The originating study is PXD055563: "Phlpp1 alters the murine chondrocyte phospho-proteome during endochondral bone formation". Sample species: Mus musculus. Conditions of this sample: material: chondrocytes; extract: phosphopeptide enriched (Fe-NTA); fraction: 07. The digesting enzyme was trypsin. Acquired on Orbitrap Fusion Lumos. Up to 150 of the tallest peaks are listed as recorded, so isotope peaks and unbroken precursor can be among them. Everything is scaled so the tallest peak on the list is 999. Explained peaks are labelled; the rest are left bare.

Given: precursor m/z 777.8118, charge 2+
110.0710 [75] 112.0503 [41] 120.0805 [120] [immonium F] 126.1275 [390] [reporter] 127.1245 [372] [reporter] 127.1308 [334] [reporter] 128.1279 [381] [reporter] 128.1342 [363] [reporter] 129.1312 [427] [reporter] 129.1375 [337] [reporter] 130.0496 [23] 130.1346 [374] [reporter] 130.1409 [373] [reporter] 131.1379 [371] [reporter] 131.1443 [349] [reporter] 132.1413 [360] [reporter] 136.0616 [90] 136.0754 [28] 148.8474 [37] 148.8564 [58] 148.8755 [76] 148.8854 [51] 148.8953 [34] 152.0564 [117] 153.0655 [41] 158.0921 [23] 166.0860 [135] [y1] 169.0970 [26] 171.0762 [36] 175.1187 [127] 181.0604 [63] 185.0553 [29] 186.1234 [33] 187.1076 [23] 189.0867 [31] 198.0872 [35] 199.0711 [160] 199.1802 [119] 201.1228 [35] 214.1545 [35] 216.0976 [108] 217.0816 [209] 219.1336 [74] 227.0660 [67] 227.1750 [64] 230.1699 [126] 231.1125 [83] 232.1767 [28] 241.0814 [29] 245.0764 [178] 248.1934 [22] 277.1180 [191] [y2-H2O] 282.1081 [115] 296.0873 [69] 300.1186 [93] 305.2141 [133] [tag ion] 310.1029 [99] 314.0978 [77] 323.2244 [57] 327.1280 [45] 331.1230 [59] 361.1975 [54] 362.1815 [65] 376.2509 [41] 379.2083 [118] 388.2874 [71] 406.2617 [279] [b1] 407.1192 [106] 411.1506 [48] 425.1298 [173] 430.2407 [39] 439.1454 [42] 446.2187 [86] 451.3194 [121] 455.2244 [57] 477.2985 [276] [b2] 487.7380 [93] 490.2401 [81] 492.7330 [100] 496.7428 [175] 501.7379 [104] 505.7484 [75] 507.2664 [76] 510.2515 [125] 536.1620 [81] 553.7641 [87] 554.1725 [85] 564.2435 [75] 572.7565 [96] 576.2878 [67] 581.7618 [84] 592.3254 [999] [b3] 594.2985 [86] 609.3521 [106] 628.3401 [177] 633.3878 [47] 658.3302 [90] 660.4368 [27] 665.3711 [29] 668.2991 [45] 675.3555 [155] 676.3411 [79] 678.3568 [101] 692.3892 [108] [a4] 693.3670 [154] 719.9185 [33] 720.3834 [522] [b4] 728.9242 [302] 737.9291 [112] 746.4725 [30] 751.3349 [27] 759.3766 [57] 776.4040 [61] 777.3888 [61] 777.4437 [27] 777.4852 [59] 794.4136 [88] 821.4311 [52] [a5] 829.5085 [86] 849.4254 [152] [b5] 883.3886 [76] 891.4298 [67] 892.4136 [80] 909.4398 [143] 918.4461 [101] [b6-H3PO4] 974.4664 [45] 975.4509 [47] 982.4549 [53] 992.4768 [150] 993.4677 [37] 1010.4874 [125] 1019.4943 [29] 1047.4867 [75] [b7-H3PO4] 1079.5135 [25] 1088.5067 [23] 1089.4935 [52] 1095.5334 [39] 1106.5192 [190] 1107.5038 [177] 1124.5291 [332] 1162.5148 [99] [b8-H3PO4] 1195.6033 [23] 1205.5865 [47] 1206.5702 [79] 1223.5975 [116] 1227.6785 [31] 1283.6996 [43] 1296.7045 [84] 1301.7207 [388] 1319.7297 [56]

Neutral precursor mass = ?
First m/z − 1.00728, then × 2: 1553.609 Da.

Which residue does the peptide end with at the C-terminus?
Phenylalanine, written F.

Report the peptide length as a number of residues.
A total of 10 residues.

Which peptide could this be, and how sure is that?
#1 (tmtpro)-TADQES(ph)EDEF	very strong